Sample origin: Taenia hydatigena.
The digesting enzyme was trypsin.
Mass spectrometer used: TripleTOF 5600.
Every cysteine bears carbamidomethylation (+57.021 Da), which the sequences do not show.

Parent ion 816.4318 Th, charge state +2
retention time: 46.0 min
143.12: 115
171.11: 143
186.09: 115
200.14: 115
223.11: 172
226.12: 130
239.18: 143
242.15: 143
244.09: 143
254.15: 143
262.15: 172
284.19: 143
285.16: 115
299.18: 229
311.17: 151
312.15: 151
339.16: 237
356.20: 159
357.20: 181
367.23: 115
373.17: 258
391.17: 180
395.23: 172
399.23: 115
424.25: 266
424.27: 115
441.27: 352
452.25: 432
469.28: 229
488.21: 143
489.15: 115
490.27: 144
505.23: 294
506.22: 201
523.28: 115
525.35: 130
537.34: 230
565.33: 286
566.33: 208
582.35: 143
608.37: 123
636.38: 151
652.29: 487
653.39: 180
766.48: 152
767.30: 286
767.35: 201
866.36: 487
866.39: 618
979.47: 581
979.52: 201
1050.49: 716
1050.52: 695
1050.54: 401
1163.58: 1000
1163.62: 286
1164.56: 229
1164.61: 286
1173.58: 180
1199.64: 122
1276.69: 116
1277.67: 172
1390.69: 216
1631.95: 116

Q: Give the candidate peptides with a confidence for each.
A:
* GLANILALVDFNEDK [very strong, 99%]

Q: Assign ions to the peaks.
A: 143.12 a2 | 171.11 b2 | 242.15 b3 | 244.09 int(NE) | 284.19 int(ALV) | 339.16 b4-NH3 | 356.20 b4 | 373.17 y3-H2O | 452.25 b5-NH3 | 469.28 b5 | 505.23 y4 | 565.33 b6-NH3 | 652.29 y5 | 653.39 b7 | 766.48 b8 | 866.39 y7 | 979.47 y8 | 1050.52 y9 | 1163.58 y10 | 1276.69 y11 | 1390.69 y12

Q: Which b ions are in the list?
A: b2, b3, b4, b5, b7 and b8.